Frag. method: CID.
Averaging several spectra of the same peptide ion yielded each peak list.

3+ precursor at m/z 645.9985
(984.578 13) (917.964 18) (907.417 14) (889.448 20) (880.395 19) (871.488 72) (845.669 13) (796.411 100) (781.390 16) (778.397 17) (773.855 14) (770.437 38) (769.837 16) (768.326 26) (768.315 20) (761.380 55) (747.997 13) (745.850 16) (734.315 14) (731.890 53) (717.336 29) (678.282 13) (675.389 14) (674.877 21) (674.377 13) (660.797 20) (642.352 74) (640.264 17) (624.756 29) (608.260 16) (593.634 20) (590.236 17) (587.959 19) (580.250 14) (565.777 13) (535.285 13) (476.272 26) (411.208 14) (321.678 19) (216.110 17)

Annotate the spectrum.
642.352 is y5 | 321.678 is y5^2 | 770.437 is y6 +K | 871.488 is y7 +T | 984.578 is y8 +I | 674.377 is y11^2 +YSL | 731.890 is y12^2 +D | 796.411 is y13^2 +E | 889.448 is y14^2 +W | 917.964 is y15^2 +G | 674.877 is y11^2 13C | 675.389 is y11^2 13C2

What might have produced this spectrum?
TGWEDYSLITKPEQLR
Posterior probability: 0.99

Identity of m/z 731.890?
m/z 731.890 is assigned as y12^2, that is, the last 12 residues (DYSLITKPEQLR), charge 2+.

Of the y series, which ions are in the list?
y5, y6, y7, y8, y11, y12, y13, y14 and y15.

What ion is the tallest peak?
The peak at m/z 796.411 comes from y13^2, that is, the last 13 residues (EDYSLITKPEQLR), charge 2+.